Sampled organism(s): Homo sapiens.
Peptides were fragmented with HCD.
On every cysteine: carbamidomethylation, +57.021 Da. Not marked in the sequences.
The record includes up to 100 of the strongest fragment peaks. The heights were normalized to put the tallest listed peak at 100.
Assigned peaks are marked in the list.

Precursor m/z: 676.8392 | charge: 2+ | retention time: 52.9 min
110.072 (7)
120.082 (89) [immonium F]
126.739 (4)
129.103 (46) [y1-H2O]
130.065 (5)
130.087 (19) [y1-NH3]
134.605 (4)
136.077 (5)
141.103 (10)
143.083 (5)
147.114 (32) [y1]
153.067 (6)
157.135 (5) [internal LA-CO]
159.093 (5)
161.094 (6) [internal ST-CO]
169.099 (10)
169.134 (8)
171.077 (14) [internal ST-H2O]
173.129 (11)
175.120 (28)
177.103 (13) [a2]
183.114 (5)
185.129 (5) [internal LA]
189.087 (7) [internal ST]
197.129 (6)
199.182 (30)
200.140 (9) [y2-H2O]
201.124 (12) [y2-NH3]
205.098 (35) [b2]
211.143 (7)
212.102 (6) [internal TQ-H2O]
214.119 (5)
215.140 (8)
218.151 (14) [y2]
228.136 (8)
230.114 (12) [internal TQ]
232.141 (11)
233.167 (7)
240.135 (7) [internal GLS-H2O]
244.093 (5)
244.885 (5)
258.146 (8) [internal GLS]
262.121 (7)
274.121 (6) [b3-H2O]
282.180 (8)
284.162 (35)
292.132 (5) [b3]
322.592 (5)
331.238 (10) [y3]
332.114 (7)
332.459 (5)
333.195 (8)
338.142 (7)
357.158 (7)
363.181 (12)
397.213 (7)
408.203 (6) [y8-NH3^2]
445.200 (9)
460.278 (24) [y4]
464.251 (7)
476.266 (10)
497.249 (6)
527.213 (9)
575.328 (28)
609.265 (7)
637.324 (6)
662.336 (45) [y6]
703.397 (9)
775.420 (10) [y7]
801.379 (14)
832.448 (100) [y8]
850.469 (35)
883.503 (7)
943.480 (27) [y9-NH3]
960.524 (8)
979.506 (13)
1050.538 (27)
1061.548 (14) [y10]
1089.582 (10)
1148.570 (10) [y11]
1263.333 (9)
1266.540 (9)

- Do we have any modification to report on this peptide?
  No, there is none to report.

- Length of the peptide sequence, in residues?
  13 residues in total.

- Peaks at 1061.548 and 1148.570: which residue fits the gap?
  That is a gap of 87.022, so it matches serine (S) (residue mass 87.032).

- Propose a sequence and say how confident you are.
  FGSTQGLSDELAK 0.99

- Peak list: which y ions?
  y1, y2, y3, y4, y6, y7, y8, y10 and y11.

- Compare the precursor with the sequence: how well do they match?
  m/z (calc) = 676.8383; error = +1.4 ppm.

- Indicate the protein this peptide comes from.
  Exocyst complex component 3 (EXOC3, O60645), residues 177 to 189.

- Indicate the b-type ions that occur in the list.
  b2 and b3.